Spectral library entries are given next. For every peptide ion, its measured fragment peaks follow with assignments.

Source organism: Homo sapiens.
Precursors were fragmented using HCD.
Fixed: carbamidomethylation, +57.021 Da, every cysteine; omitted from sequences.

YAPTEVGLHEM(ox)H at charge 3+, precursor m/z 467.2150
102.055=0.09 imm E
110.071=0.15 imm H
115.050=0.02
120.081=1.00
136.075=0.80 imm Y
137.103=0.05
137.116=0.20
143.118=0.02
155.127=0.14
156.076=0.16 y1+
162.091=0.06
171.112=0.15
181.097=0.05
185.127=0.02
199.107=0.09
201.085=0.02
201.123=0.05
203.103=0.02
207.112=0.84 a2+
217.098=0.07 b2-H2O+
231.097=0.07
235.085=0.02
235.107=0.34 b2+
239.114=0.02 y2-CH4SO+
242.159=0.02
249.159=0.04
267.108=0.02
284.170=0.03
285.109=0.06 y4++
297.157=0.02
302.161=0.05
303.112=0.04 y2+
308.171=0.02 int. GLH
310.139=0.07 int. PTE-H2O
311.150=0.03
325.231=0.02
328.150=0.09 int. PTE
330.167=0.02 int. TEV
346.139=0.05
355.205=0.06
362.178=0.02
367.703=0.02
367.848=0.17
368.188=0.07
370.163=0.02 y6++
383.181=0.02
389.181=0.49 y10+++
414.143=0.04 y3-H2O+
415.243=0.04
419.695=0.08 y7++
432.155=0.02 y3+
435.239=0.02
437.213=0.05 int. GLHE
438.282=0.02
443.214=0.02
456.254=0.09
457.740=0.04
460.590=0.02
462.290=0.02
475.214=0.06 y8-H2O++
484.224=0.06
502.278=0.06
502.741=0.05 y9-CH4SO++
505.214=0.02 y4-CH4SO+
525.735=0.02 y9-H2O++
533.328=0.04
534.741=0.18 y9++
539.734=0.04
547.285=0.02
551.267=0.11 y10-CH4SO++
552.319=0.05
565.305=0.08
569.214=0.07 y4+
569.339=0.19
574.266=0.04 y10-H2O++
583.268=0.23 y10++
589.280=0.04
599.297=0.06
603.287=0.04
616.320=0.08
618.784=0.02 y11++
621.297=0.08
639.308=0.08
662.367=0.04
664.370=0.04
675.320=0.05 y6-CH4SO+
680.367=0.02
698.382=0.25
733.401=0.06
734.406=0.08
739.317=0.15 y6+
746.357=0.04
767.395=0.05
774.380=0.05
785.410=0.39
795.388=0.03
820.391=0.02
838.384=0.09 y7+
967.426=0.05 y8+
1068.466=0.06 y9+
ID confidence: 99%